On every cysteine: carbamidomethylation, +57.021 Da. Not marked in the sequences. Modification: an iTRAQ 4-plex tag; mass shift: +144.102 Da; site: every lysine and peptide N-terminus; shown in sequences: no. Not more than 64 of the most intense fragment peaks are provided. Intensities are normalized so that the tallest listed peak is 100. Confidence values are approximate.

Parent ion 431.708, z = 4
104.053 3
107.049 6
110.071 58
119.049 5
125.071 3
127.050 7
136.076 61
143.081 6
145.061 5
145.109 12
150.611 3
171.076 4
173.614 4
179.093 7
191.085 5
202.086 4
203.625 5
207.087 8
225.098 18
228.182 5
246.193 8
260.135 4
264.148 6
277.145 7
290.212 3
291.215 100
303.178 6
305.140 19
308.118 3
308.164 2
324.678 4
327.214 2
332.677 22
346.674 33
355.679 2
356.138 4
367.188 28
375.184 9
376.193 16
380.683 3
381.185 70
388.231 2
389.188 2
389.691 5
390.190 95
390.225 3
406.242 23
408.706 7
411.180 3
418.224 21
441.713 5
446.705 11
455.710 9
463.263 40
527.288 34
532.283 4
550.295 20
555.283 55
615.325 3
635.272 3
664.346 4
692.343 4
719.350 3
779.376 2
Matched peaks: [(291.215, "y_1 +K"), (406.242, "y_2 +D"), (203.625, "y_2 2+"), (463.263, "y_3 +G"), (550.295, "y_4 +S"), (305.140, "b_1 +C"), (418.224, "b_2 +L"), (555.283, "b_3 +H"), (692.343, "b_4 +H"), (346.674, "b_4 2+"), (779.376, "b_5 +S"), (390.190, "b_5 2+"), (455.710, "b_6 2+ +M"), (388.231, "y_2-H2O"), (532.283, "y_4-H2O"), (381.185, "b_5-H2O 2+"), (446.705, "b_6-H2O 2+"), (277.145, "a_1"), (390.225, "a_2"), (527.288, "a_3"), (664.346, "a_4"), (127.050, "int SG-H2O"), (145.061, "int SG"), (207.087, "int HS-H2O"), (225.098, "int HS"), (356.138, "int HSM"), (104.053, "Imm-M"), (110.071, "Imm-H"), (136.076, "Imm-Y"), (145.109, "intact tag")]
Interpretation: CLHHSMYTSGDK
Match probability: 0.99
Other possibilities: none close
Modifications: only the fixed ones
Calculated mass: 1722.8061 Da
Explained intensity: 78%
Backbone bonds with an ion: 10 of 11
Stretches of unproven order: Y7-T8

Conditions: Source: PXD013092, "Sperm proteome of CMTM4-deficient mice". Species: Mus musculus. Sample details: material: sperm; itraq mix: Cmtm4 knockout and wild type. Protease: trypsin. Spectra were acquired on Q Exactive.